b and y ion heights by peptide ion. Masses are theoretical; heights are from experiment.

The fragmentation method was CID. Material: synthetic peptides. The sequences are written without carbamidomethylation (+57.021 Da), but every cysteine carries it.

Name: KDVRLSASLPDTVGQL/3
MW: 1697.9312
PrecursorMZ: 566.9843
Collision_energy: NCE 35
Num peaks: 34
172.102 1 b3++
244.129 4 b2
250.153 1 b4++
260.160 14 y2
306.695 1 b5++
317.182 59 y3
343.198 1 b3
350.211 1 b6++
385.730 2 b7++
416.250 20 y4
429.246 10 b8++
485.788 110 b9++
499.299 4 b4
517.298 62 y5
534.314 9 b10++
591.828 47 b11++
612.383 1 b5
632.325 3 y6
642.351 135 b12++
691.886 579 b13++
699.415 2 b6
720.396 173 b14++
728.412 10 y14++
729.378 48 y7
770.452 3 b7
784.426 999 b15++
842.462 3 y8
857.484 1 b8
929.494 1 y9
970.568 5 b9
1000.531 1 y10
1182.648 1 b11
1200.647 1 y12
1439.785 1 b14

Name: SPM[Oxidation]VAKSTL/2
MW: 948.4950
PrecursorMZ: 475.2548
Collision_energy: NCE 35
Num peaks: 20
132.102 1 y1
185.092 9 b2
233.150 960 y2
260.160 3 y5++
315.668 551 b6++
320.182 418 y3
332.127 19 b3
359.184 250 b7++
383.212 133 y7++
409.707 890 b8++
431.739 243 y8++
448.277 403 y4
502.233 22 b5
519.314 58 y5
618.382 28 y6
630.328 999 b6
717.360 429 b7
765.417 23 y7
818.408 124 b8
862.470 1 y8

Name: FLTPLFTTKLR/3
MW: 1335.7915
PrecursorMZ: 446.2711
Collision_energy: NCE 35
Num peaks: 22
175.119 2 y1
208.653 1 y3++
259.176 1 y4++
261.160 214 b2
288.203 2 y2
309.700 3 y5++
362.207 75 b3
383.235 5 y6++
416.298 5 y3
439.777 7 y7++
459.260 1 b4
488.303 379 y8++
517.346 8 y4
525.305 1 b9++
538.827 999 y9++
572.344 3 b5
595.369 80 y10++
618.393 10 y5
719.413 2 b6
765.462 2 y6
921.508 1 b8
975.599 1 y8

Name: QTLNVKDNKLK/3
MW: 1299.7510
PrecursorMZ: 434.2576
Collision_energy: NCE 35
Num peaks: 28
147.113 8 y1
194.650 1 y3++
230.114 3 b2
251.671 87 y4++
260.197 9 y2
309.184 10 y5++
342.706 3 b6++
343.198 1 b3
373.232 35 y6++
388.292 4 y3
400.219 2 b7++
422.766 999 y7++
457.241 2 b4
479.788 47 y8++
502.335 11 y4
521.288 5 b9++
536.330 58 y9++
556.309 3 b5
577.830 53 b10++
586.854 33 y10++
617.362 24 y5
684.404 1 b6
745.457 3 y6
799.431 1 b7
844.525 1 y7
913.474 1 b8
958.568 1 y8
1041.569 1 b9